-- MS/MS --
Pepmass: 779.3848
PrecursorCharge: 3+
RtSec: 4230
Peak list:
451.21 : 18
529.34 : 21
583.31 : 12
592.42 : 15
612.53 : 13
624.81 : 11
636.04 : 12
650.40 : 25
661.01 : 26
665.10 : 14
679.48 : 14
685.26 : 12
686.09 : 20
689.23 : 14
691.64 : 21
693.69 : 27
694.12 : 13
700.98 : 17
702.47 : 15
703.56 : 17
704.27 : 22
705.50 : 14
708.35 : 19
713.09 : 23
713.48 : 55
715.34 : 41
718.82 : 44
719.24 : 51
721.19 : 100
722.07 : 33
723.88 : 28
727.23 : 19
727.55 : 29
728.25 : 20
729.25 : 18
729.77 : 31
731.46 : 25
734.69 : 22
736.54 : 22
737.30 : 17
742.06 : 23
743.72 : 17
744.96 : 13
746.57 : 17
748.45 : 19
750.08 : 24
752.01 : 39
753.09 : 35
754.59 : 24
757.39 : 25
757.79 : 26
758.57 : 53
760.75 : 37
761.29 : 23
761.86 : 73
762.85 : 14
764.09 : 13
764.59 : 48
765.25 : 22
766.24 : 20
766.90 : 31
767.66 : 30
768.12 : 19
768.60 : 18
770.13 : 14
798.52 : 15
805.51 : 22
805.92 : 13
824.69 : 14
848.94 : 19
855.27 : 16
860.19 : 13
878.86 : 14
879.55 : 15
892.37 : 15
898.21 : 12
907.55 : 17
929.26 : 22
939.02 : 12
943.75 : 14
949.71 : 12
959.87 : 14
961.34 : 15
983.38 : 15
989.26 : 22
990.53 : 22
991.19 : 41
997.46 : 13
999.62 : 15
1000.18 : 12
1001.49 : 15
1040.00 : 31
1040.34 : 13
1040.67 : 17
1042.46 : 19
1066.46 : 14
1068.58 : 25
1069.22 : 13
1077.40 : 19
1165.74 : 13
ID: none found
Observed mass: 2335.133 Da

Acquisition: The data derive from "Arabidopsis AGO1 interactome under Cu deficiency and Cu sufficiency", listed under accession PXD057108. The biological source of the sample is Arabidopsis thaliana. Seedlings grown 12 days on Cu-sufficient or Cu-deficient plates; TST-AGO1 complexes purified on Strep-Tactin XT; short SDS-PAGE, in-gel trypsin digestion, C18 desalting; nanoLC C18 60 min gradient, Orbitrap Fusion positive DDA Top50 with CID ion-trap MS/MS. Experimental condition: strain: Col-0; material: seedlings; time: 12 days growth; extract: Strep-Tactin affinity purification of TST-AGO1 complexes. Proteins were digested with trypsin. Data were collected with CID fragmentation on Orbitrap Fusion. Fragment masses are of low resolution, good to about 0.5 m/z.